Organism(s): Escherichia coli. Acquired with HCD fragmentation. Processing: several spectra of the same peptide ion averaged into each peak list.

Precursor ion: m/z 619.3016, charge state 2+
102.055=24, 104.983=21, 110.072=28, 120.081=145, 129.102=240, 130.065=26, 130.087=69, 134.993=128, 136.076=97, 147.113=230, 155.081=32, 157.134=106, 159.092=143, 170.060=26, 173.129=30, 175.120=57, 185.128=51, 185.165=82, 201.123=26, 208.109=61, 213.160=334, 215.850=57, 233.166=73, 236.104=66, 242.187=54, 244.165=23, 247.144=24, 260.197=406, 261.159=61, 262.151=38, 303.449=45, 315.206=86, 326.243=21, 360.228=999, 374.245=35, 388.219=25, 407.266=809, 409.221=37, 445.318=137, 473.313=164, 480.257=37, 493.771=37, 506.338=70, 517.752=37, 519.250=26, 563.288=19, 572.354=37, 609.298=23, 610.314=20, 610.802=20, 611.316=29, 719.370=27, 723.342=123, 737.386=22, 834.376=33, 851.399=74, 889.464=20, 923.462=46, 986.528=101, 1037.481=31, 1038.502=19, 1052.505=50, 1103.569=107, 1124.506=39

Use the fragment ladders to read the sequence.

The precursor is at m/z 619.3016, its charge is 2+, and its neutral mass is 1236.589 Da.

From the C-terminus, the y series, with water plus one proton (19.018) as its origin:
y1 175.120: +156.102 = R
y2 262.151: +87.031 = S
y3 409.221: +147.070 = F
y4 480.257: +71.036 = A
y5 609.298: +129.041 = E
y6 723.342: +114.044 = N
y7 851.399: +128.057 = Q
y8 1037.481: +186.082 = W
y9 1124.506: +87.025 = S
Last y ion to whole peptide (MH+): 113.09 = L/I

Matched to LSWQNEAFSR, 1236.589 Da calc. The masses do not tell L from I, so that choice is not read from the ladders.

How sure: 99%
Interpreted peaks: 102.06 (immonium E) | 120.08 (immonium F) | 159.09 (immonium W) | 173.13 (a2) | 175.12 (y1) | 201.12 (b2) | 262.15 (y2) | 409.22 (y3) | 480.26 (y4) | 519.25 (y8++) | 609.30 (y5) | 723.34 (y6) | 834.38 (y7-NH3) | 851.40 (y7) | 1037.48 (y8) | 1124.51 (y9)